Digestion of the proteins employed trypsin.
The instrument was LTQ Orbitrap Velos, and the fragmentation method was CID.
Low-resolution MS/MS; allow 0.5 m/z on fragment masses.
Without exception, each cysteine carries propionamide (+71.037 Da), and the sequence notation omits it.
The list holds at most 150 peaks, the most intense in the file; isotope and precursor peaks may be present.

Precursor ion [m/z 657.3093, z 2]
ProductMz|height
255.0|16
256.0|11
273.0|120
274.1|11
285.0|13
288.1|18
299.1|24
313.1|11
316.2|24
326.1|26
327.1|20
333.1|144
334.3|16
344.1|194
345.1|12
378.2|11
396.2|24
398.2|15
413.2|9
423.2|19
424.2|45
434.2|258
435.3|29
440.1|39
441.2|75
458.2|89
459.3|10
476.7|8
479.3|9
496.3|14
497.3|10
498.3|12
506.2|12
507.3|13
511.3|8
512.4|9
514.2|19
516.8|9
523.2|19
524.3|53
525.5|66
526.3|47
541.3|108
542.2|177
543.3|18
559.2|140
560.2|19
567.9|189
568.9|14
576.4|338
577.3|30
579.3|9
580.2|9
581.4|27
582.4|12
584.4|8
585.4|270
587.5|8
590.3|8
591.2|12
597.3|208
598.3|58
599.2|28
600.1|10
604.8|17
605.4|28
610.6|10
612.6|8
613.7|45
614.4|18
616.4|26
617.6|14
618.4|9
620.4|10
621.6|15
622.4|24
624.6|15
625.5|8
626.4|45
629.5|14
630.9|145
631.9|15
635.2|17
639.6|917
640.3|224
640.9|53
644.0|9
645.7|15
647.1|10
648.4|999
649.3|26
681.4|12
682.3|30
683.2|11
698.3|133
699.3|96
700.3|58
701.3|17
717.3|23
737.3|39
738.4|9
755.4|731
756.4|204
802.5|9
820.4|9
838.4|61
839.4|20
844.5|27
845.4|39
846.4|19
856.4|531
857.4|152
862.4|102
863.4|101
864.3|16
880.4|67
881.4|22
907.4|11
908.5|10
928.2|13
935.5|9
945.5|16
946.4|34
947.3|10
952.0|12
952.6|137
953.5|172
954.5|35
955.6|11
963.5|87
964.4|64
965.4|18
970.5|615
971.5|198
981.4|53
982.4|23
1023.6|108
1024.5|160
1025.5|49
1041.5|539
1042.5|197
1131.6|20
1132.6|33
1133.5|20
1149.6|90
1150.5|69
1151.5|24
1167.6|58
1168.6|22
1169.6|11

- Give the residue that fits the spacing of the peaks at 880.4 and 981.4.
  They sit 101.0 apart, and that matches threonine (T) (residue mass 101.0).

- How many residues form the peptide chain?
  The peptide is 12 residues long.

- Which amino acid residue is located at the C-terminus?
  Lysine [K].

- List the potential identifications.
  SGQANTGTYTWK
Estimated confidence: secure
Could also be: n/a

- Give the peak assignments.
    273.0 b3
  326.1 b4-H2O
  333.1 y2
  344.1 b4
  434.2 y3
  435.3 y3 iso1
  440.1 b5-H2O
  441.2 b5-NH3
  458.2 b5
  459.3 b5 iso1
  541.3 b6-H2O
  542.2 b6-NH3
  543.3 b6-NH3 iso1
  559.2 b6
  560.2 b6 iso1
  576.4 y10-H2O^2
  585.4 y10^2
  597.3 y4
  616.4 b7
  617.6 b7 iso1
  648.4 precursor-H2O^2
  698.3 y5
  717.3 b8
  737.3 y6-H2O
  738.4 y6-H2O iso1
  755.4 y6
  756.4 y6 iso1
  838.4 y7-H2O
  856.4 y7
  857.4 y7 iso1
  862.4 b9-H2O
  880.4 b9
  881.4 b9 iso1
  953.5 y8-NH3
  954.5 y8-NH3 iso1
  963.5 b10-H2O
  970.5 y8
  971.5 y8 iso1
  981.4 b10
  982.4 b10 iso1
  1024.5 y9-NH3
  1025.5 y9-NH3 iso1
  1041.5 y9
  1042.5 y9 iso1
  1149.6 b11-H2O
  1167.6 b11
  1168.6 b11 iso1

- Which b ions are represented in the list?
  b3, b4, b5, b6, b7, b8, b9, b10 and b11.

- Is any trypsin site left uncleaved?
  It has none.

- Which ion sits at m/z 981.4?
  The ion observed at m/z 981.4 is b10. It represents the first 10 residues (SGQANTGTYT), charge 1+.

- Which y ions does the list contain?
  y2, y3, y4, y5, y6, y7, y8, y9 and y10.